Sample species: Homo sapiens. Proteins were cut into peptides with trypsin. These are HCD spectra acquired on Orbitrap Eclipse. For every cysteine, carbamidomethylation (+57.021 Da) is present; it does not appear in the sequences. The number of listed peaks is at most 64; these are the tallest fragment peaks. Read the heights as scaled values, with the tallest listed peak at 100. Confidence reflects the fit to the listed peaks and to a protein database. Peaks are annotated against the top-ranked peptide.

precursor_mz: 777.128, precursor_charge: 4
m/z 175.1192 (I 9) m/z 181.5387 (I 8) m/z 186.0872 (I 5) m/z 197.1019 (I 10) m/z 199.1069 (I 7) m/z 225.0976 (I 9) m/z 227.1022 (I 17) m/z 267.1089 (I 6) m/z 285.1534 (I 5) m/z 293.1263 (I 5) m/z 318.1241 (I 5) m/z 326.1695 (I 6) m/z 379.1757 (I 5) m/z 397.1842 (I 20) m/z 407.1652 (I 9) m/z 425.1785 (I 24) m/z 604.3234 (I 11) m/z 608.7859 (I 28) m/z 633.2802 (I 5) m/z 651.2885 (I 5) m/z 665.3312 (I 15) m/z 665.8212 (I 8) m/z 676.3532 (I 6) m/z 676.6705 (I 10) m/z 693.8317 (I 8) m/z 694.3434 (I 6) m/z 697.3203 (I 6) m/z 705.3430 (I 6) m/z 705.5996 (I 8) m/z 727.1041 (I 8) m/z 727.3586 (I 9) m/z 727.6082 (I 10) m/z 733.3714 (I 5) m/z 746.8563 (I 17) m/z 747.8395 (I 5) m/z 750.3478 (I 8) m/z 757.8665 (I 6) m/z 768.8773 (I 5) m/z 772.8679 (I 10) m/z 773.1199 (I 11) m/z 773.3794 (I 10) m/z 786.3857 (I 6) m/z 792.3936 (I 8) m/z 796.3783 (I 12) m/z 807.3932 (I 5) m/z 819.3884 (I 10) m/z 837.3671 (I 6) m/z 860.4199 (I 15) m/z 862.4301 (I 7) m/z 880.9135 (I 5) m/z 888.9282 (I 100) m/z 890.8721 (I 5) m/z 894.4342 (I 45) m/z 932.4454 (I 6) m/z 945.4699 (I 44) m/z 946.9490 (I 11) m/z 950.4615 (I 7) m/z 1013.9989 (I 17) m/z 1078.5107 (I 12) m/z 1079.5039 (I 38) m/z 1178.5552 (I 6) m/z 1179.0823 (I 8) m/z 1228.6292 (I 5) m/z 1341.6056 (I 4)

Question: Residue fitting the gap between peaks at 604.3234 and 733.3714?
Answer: gap=129.0480; residue=glutamate (E); residue mass=129.0426

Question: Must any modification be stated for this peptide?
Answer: Modifications to report: none.

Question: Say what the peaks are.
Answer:
  175.12 y1 +R
  604.32 y5
  733.37 y6 +E
  633.28 y10^2+
  697.32 y11^2+ +Q
  746.86 y12^2+ +V
  796.38 y13^2+ +V
  860.42 y14^2+ +Q
  888.93 y15^2+ +G
  945.47 y16^2+ +L
  1014.00 y17^2+ +H
  1078.51 y18^2+ +E
  894.43 y23^3+
  727.10 y25^4+ +SH
  425.18 b4
  750.35 b7 +PEV
  837.37 b8 +S
  950.46 b9 +I
  1079.50 b10 +E
  608.79 b11^2+ +H
  665.33 b12^2+ +L
  693.83 b13^2+ +G
  757.87 b14^2+ +Q
  807.39 b15^2+ +V
  318.12 y2-NH3
  407.17 b4-H2O
  932.45 b9-H2O
  397.18 a4
  772.87 precursor-NH3^4+
  186.09 int. GQ
  197.10 int. SH-CO
  199.11 int. PE-CO
  225.10 int. SH
  227.10 int. PE
  267.11 int. EH
  285.15 int. GQV
  326.17 int. PEV
  727.36 y25^4+ M+1
  727.61 y25^4+ M+2
  773.12 precursor-NH3^4+ M+1

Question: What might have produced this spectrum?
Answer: AESHPEVSIEHLGQVVQCSREEGLVCR (secure)